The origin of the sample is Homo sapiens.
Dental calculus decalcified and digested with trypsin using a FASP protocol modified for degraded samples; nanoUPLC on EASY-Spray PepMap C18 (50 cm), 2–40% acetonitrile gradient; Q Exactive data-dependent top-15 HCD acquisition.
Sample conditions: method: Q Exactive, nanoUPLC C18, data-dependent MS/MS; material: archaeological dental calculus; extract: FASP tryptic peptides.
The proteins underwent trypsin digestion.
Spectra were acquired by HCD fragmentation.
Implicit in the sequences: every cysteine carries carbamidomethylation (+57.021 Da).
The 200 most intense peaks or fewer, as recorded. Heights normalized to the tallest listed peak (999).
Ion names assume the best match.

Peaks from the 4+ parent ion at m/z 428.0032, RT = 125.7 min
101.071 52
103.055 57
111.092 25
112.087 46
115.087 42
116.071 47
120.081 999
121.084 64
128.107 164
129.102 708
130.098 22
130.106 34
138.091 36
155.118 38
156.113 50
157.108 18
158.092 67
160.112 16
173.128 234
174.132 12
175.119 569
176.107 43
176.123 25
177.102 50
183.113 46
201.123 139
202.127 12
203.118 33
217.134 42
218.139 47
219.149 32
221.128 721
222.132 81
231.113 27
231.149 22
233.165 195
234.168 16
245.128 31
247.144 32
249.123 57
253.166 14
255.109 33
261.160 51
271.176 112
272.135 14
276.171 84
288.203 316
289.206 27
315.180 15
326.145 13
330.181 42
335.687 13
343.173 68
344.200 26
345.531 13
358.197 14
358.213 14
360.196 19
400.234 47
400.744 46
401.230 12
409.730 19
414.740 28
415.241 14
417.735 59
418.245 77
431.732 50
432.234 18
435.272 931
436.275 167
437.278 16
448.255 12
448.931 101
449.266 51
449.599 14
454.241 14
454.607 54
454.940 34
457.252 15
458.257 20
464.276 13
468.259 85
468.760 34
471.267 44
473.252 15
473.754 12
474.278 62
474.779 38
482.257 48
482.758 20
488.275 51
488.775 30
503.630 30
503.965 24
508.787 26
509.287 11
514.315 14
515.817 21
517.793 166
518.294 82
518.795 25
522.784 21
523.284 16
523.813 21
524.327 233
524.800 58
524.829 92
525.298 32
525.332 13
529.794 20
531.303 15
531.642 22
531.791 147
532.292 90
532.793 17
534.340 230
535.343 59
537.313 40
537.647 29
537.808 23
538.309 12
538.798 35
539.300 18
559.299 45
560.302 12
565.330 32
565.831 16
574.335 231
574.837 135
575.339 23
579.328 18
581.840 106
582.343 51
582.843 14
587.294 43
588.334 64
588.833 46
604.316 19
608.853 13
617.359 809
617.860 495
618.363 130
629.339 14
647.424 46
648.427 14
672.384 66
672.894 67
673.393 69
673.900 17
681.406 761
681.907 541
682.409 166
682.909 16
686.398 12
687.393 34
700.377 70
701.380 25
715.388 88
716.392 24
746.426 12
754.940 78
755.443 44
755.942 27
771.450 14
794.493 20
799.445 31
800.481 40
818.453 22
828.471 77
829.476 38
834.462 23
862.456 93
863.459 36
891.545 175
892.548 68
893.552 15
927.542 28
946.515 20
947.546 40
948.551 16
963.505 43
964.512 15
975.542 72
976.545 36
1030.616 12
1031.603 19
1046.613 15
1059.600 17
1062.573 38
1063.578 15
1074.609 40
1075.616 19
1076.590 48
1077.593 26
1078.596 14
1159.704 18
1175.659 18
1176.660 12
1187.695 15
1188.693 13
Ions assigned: 175.119: y(1) +R, 288.203: y(2) +I, 435.272: y(3) +F, 218.139: y(3)^2, 534.340: y(4) +V, 647.424: y(5) +L, 794.493: y(6) +F, 891.545: y(7) +P, 524.327: y(8)^2 +R, 581.840: y(9)^2 +N(+0.98), 617.359: y(10)^2 +A, 681.406: y(11)^2 +K, 454.607: y(11)^3, 754.940: y(12)^2 +F, 503.630: y(12)^3, 537.313: y(13)^3 +T, 201.123: b(2) +VT, 818.453: b(7), 409.730: b(7)^2, 458.257: b(8)^2 +P, 1062.573: b(9) +F, 531.791: b(9)^2, 1175.659: b(10) +L, 588.334: b(10)^2, 157.108: y(1)-18, 158.092: y(1)-17, 271.176: y(2)-17, 418.245: y(3)-17, 1030.616: y(8)-17, 515.817: y(8)-17^2, 672.894: y(11)-17^2, 746.426: y(12)-17^2, 183.113: b(2)-18, 330.181: b(3)-18, 522.784: b(9)-18^2, 579.328: b(10)-18^2, 173.128: a(2), 217.134: internal PF-28, 219.149: internal VF-28, 221.128: internal TF-28, 231.113: internal TF-18, 233.165: internal FL-28, 245.128: internal PF, 247.144: internal VF, 249.123: internal TF, 261.160: internal FL, 272.135: internal N(+0.98)R, 276.171: internal FK, 343.173: internal AN(+0.98)R, 358.213: internal PFL, 401.230: internal RPF, 448.255: internal TFKA, 471.267: internal KAN(+0.98)R, 514.315: internal RPFL, 112.087: imm R-17, 120.081: imm F, 121.084: imm F+i, 174.132: a(2)+i, 176.123: y(1)+i, 202.127: b(2)+i, 222.132: internal TF-28+i, 234.168: internal FL-28+i, 289.206: y(2)+i, 436.275: y(3)+i, 437.278: y(3)+2i, 454.940: y(11)^3+i, 503.965: y(12)^3+i, 523.284: b(9)-18^2+i, 524.829: y(8)^2+i, 525.332: y(8)^2+2i, 532.292: b(9)^2+i, 532.793: b(9)^2+2i, 535.343: y(4)+i, 537.647: y(13)^3+i, 582.343: y(9)^2+i, 582.843: y(9)^2+2i, 588.833: b(10)^2+i, 617.860: y(10)^2+i, 618.363: y(10)^2+2i, 648.427: y(5)+i, 673.393: y(11)-17^2+i, 673.900: y(11)-17^2+2i, 681.907: y(11)^2+i, 682.409: y(11)^2+2i, 682.909: y(11)^2+3i, 755.443: y(12)^2+i, 755.942: y(12)^2+2i, 892.548: y(7)+i, 893.552: y(7)+2i, 1063.578: b(9)+i, 1176.660: b(10)+i
Plausible peptides:
#1 VTFKAN(+0.98)RPFLVFIR: 99%
Modified residues: deamidation on N6
Monoisotopic mass: 1707.9824 Da
Explained intensity: 69%
Organism: Homo sapiens
Precursor neutral mass: 1707.984 Da